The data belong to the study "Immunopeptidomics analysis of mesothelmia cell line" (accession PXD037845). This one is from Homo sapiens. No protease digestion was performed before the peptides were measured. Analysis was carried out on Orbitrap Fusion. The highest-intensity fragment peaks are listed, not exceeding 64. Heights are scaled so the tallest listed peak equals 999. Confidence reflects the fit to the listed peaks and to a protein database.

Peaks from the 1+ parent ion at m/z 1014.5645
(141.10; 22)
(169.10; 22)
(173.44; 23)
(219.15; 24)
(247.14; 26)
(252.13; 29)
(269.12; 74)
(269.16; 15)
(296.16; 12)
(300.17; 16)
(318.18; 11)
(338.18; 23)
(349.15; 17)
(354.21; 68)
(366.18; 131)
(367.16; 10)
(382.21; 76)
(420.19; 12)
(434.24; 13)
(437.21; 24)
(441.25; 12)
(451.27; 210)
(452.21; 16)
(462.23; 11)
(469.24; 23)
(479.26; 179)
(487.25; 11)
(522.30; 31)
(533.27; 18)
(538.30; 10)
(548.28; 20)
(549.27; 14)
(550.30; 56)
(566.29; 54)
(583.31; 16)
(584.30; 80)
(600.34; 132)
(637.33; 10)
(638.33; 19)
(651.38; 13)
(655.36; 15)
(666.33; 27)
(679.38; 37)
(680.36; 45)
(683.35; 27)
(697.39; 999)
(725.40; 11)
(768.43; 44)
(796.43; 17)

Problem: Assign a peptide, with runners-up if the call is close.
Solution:
  FVAPPGNISL (almost certain, 99%)

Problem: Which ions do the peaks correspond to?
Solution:
169.10	int(AP)
219.15	a2
247.14	b2
252.13	int(PPG)
269.12	int(PGN)
318.18	b3
366.18	int(PPGN)
382.21	int(PGNI)
469.24	int(PGNIS)
479.26	int(PPGNI)
566.29	int(PPGNIS)
583.31	y6-NH3
600.34	y6
655.36	a7
666.33	b7-NH3
679.38	y7-H2O
680.36	y7-NH3
683.35	b7
697.39	y7
768.43	y8
796.43	b8

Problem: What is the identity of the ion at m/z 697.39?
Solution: The peak at m/z 697.39 is assigned to y7, which represents the last 7 residues (PPGNISL), charge 1+.

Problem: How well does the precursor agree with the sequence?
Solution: Theory gives m/z 1014.5619; the error is then +2.6 ppm.